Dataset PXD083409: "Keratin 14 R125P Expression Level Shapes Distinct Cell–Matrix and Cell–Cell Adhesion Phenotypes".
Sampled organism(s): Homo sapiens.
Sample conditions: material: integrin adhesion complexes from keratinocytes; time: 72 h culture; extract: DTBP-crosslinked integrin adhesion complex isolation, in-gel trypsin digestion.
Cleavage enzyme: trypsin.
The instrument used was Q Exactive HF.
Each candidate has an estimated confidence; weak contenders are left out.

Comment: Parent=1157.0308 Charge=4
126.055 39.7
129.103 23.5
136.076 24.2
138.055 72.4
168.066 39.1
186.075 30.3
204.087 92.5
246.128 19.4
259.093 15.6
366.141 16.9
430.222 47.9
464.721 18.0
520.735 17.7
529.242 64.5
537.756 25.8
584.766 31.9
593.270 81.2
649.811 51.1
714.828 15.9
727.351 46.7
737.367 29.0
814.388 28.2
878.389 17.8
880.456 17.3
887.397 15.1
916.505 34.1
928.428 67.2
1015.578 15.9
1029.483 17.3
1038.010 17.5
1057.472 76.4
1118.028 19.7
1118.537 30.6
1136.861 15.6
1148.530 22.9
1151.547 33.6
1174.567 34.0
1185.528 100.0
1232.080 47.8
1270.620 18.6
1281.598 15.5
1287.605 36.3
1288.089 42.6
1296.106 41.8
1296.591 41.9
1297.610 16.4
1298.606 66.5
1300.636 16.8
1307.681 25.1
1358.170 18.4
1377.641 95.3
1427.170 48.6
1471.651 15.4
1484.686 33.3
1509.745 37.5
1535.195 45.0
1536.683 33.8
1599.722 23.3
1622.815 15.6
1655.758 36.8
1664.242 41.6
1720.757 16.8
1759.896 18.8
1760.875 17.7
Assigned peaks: y8 at 916.505; y9 +V at 1015.578; y11 +EY at 1307.681; y13 +SD at 1509.745; y14 +L at 1622.815; y15 +H at 1759.896; y15++ at 880.456; y17++ +WE at 1038.010; y18++ +C[+57.0215] at 1118.028; y19++ +L at 1174.567; y20++ +D at 1232.080; y21++ +Q at 1296.106; y22++ +Y at 1377.641; y23++ +V at 1427.170; y24++ +D at 1484.686; y25++ +T at 1535.195; y26++ +E at 1599.722; y27++ +E at 1664.242; b3 +C[+57.0215]IR at 430.222; b6 +PAE at 727.351; b7 +S at 814.388; b8 +N at 928.428; b8++ at 464.721; b9 +E at 1057.472; b9++ at 529.242; b10 +Q at 1185.528; b10++ at 593.270; b11 +I at 1298.606; b11++ at 649.811; y1-H2O at 129.103; y17-NH3++ at 1029.483; y21-NH3++ at 1287.605; y27-NH3++ at 1655.758; b9-NH3++ at 520.735; b10-NH3++ at 584.766; b11-NH3 at 1281.598; b15-NH3++ at 878.389; a2 at 246.128; a11 at 1270.620; internal EE at 259.093; immonium Y at 136.076; y18++ isotope at 1118.537
Likeliest peptide: C[+57.0215]IRPAESNEQIEETDVYQDLC[+57.0215]WEHLSDEYVC[+57.0215]SRPLVGK (confidence 0.99)
Mass error: -0.1 ppm
Backbone bonds with an ion: 23 of 37
Protein: Latent-transforming growth factor beta-binding protein 1 (LTBP1, Q14766)
Precursor neutral mass: 4624.094 Da
Residues whose order the peaks leave open: C1-R3, P4-E6, W22-E23, S26-D27, E28-Y29, C31-K38